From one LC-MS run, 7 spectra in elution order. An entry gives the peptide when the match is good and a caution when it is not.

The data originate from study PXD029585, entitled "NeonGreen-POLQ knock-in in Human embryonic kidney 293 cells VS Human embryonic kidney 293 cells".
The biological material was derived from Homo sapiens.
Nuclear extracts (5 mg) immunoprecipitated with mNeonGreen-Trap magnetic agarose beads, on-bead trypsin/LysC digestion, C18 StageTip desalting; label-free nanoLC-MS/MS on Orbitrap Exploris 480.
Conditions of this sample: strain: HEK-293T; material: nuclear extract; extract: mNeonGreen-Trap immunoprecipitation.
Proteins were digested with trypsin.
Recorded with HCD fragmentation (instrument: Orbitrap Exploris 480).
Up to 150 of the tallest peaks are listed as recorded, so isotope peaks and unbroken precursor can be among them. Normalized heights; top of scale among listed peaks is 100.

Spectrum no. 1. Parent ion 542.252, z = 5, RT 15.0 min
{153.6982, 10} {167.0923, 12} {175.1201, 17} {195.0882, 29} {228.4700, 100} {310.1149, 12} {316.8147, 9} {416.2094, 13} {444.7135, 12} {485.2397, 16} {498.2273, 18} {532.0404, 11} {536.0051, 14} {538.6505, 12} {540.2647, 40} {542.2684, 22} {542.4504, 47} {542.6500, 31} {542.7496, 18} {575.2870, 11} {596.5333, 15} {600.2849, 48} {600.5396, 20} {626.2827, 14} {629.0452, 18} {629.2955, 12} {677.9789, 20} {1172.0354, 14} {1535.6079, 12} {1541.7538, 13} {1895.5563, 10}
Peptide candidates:
1) GHDHRGPPPHEHRGHDGPGHGGGGHR | 0.60
Neutral mass: 2706.224 Da
Labelled peaks: y1 175.1201 | y6 540.2647 | y10^2 444.7135 | b2 195.0882 | b3 310.1149 | b17^3 626.2827 | a2 167.0923 | precursor-H2O^5 538.6505

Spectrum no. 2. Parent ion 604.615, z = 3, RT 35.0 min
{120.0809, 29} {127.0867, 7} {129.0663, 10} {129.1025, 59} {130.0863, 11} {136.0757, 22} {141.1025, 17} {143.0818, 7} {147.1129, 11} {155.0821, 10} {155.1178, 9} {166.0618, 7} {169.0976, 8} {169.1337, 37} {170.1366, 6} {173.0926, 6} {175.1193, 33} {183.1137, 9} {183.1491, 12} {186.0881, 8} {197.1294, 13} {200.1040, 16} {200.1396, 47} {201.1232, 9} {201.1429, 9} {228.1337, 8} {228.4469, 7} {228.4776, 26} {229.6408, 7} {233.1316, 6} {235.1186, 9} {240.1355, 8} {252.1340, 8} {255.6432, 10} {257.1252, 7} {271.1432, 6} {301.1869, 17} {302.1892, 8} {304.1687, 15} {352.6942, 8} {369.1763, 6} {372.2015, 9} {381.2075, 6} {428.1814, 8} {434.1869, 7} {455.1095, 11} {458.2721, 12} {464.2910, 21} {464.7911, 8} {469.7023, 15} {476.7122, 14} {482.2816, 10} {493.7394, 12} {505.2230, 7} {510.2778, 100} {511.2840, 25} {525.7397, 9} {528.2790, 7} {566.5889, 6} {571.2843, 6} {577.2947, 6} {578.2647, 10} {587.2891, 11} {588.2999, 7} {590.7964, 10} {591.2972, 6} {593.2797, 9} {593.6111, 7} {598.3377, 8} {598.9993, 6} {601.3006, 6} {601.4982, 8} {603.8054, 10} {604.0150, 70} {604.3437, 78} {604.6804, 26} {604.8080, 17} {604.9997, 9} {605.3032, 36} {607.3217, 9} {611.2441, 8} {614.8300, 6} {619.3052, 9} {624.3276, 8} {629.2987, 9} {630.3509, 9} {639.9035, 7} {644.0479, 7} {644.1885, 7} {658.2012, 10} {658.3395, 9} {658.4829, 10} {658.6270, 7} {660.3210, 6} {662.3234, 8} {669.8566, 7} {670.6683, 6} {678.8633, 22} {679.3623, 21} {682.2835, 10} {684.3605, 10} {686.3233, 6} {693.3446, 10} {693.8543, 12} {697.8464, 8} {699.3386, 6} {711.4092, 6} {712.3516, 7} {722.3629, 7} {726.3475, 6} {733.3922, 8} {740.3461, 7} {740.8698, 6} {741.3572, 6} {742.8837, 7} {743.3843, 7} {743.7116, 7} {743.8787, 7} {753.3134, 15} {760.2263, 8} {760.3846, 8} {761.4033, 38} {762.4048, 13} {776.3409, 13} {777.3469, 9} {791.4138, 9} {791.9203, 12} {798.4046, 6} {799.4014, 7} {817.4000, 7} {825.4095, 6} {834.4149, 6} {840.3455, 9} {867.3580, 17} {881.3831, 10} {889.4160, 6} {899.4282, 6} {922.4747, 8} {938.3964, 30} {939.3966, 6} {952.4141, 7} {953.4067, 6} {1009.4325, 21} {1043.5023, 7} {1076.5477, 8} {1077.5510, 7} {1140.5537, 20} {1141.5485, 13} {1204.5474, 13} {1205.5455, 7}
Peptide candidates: not identified
Neutral mass: 1810.823 Da

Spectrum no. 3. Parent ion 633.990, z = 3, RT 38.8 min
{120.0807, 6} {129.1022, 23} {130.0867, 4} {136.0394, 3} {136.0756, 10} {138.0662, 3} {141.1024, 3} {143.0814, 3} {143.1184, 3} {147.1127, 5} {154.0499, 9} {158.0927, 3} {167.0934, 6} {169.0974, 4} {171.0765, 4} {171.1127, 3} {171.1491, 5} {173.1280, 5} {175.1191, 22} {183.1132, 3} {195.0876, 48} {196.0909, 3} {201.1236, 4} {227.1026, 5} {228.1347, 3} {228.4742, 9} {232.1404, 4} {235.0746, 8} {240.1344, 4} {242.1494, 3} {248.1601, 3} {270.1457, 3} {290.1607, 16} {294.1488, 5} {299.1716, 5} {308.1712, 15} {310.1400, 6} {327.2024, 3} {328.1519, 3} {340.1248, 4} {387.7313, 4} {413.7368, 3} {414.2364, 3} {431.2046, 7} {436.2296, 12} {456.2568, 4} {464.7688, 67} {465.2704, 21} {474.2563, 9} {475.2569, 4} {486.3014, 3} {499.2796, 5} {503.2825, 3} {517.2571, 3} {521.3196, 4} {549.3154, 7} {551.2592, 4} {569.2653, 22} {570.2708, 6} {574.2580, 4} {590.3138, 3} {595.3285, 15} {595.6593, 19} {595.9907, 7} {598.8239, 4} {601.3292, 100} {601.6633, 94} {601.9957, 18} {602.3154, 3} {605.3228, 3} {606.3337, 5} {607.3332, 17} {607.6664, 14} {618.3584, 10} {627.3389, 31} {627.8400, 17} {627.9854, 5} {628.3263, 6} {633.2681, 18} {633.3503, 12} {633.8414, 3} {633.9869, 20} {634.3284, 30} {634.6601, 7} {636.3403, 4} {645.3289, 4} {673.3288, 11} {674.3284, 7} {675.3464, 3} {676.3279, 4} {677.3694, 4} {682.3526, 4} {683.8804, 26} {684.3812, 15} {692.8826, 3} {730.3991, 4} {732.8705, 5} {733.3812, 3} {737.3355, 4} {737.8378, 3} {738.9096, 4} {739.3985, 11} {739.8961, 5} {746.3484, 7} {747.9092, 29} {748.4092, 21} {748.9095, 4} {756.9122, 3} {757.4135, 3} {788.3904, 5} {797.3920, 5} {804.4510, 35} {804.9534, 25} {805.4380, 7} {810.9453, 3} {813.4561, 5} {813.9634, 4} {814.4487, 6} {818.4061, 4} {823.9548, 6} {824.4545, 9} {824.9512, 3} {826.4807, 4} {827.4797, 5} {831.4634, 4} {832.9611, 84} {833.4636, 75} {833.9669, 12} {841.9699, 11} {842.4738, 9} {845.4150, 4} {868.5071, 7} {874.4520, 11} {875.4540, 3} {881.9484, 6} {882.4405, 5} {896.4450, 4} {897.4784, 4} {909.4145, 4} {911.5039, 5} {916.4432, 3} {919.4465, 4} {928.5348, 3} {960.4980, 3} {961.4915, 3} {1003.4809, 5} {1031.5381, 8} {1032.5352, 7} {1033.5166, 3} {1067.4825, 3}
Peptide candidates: no confident match
Neutral mass: 1898.948 Da

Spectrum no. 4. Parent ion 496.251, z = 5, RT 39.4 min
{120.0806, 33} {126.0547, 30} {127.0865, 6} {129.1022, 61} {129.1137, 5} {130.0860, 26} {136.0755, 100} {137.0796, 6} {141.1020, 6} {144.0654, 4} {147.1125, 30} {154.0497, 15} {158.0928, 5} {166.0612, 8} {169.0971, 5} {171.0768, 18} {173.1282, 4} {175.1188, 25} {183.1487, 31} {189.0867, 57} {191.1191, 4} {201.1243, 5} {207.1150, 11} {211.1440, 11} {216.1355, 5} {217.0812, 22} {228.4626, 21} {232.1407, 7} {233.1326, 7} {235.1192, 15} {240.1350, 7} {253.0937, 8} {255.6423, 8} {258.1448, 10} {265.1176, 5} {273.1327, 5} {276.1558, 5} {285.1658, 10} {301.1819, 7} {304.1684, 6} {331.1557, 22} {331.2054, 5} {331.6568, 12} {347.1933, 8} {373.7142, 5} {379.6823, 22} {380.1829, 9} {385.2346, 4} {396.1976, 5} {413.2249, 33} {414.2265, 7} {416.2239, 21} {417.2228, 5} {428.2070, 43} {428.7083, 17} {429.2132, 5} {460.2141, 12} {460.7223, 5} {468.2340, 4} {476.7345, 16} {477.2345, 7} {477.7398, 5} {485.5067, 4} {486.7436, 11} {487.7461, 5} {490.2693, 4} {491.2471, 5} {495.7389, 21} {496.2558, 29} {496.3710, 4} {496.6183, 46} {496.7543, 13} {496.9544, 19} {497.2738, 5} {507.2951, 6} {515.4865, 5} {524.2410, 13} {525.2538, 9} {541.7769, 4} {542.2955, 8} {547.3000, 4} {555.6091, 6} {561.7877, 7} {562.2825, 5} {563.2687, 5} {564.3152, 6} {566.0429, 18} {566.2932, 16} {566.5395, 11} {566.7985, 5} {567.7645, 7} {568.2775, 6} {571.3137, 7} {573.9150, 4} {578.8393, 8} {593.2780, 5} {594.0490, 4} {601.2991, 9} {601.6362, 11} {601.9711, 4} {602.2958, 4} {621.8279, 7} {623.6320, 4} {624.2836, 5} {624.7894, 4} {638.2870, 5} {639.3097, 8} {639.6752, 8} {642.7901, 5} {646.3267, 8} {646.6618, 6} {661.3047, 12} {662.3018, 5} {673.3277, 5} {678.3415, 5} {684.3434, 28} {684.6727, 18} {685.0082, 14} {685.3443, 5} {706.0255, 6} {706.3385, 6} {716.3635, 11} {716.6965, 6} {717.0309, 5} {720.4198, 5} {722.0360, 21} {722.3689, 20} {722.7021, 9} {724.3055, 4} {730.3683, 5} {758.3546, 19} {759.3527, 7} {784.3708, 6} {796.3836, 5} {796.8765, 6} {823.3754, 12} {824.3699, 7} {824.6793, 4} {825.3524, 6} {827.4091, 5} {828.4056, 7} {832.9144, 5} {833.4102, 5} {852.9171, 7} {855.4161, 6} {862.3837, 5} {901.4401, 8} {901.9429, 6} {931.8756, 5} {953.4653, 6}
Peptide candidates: no confident match
Neutral mass: 2476.219 Da

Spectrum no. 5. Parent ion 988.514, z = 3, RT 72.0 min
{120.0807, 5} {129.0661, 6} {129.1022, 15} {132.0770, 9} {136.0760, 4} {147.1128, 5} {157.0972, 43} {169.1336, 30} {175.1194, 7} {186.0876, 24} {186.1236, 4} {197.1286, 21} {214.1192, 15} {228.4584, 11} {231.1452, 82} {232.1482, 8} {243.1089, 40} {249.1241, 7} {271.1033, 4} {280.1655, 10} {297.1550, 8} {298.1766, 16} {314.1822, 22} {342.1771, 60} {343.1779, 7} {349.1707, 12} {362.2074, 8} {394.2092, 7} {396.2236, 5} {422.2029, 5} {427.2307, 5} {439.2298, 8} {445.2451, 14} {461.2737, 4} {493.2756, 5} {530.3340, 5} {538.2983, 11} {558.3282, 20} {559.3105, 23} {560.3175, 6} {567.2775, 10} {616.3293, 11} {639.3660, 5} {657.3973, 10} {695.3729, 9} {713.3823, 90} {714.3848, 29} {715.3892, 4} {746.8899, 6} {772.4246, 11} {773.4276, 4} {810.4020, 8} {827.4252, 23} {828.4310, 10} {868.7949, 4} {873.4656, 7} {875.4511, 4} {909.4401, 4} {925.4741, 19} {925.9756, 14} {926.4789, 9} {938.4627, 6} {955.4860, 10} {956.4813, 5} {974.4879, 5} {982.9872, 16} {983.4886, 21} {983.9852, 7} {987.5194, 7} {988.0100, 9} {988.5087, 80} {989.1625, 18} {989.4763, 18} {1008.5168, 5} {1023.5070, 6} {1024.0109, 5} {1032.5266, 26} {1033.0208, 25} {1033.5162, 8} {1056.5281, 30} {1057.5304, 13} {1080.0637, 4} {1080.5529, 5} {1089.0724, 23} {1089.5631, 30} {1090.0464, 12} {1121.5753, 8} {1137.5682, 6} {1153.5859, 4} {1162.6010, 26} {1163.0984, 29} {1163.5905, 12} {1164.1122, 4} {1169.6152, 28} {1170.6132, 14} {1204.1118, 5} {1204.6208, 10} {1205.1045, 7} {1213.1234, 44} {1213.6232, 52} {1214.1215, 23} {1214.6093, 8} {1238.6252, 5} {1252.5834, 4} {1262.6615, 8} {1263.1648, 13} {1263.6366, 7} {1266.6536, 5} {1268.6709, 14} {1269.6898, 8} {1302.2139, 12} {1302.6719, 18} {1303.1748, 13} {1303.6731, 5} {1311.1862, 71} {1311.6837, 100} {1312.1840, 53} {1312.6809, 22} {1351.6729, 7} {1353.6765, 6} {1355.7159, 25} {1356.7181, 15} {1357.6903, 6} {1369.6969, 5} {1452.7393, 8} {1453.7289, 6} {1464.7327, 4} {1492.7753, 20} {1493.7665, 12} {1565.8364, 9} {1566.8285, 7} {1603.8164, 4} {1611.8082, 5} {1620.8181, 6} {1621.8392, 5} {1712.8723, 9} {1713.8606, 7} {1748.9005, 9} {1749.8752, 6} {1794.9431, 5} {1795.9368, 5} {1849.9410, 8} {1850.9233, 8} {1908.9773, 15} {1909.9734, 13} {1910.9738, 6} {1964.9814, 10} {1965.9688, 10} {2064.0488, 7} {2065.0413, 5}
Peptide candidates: no reliable match
Neutral mass: 2962.520 Da

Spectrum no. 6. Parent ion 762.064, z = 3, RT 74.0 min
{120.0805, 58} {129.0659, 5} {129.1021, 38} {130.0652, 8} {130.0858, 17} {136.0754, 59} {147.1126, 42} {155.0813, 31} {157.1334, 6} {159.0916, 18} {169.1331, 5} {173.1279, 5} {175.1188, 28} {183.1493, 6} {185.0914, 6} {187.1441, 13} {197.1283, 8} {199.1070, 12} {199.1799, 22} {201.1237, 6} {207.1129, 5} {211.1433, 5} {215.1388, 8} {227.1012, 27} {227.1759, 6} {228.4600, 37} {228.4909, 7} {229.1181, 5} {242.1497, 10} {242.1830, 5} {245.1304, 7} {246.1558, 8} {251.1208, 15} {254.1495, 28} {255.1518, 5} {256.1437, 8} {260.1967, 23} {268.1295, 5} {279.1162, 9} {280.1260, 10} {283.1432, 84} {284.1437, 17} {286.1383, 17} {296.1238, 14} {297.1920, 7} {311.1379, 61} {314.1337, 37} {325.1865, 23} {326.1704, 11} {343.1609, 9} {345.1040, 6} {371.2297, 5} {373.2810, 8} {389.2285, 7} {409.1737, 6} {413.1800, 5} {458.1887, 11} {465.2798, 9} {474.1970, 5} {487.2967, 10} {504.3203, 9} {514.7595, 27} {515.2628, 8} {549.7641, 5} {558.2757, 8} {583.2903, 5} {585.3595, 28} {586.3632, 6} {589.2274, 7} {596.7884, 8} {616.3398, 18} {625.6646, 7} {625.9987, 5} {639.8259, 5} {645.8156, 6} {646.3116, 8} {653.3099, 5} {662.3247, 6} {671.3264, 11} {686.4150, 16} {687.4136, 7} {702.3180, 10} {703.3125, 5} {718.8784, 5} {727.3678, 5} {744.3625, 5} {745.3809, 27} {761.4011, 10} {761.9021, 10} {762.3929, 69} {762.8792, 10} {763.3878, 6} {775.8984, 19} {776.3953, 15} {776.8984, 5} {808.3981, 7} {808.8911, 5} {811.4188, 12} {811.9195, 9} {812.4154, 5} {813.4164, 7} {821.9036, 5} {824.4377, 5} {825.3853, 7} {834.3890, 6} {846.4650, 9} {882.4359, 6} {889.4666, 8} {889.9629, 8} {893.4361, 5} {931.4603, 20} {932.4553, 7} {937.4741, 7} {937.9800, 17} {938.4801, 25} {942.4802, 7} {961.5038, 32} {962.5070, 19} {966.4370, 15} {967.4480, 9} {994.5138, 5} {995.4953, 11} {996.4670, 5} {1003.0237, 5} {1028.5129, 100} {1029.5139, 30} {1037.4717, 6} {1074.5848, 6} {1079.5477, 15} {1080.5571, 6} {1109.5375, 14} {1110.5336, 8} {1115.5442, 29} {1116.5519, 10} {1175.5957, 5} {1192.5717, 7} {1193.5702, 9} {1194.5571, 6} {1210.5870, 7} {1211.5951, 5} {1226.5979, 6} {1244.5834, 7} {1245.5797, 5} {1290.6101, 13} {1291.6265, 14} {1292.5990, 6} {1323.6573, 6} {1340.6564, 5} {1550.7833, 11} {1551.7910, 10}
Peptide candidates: none found
Neutral mass: 2283.170 Da

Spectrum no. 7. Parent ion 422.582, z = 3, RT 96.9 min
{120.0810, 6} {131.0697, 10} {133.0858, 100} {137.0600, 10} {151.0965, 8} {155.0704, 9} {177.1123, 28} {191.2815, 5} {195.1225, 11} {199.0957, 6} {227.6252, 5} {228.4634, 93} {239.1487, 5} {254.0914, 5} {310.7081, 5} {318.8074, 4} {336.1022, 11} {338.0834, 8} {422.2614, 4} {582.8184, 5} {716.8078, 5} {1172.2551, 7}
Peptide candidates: no confident match
Neutral mass: 1264.724 Da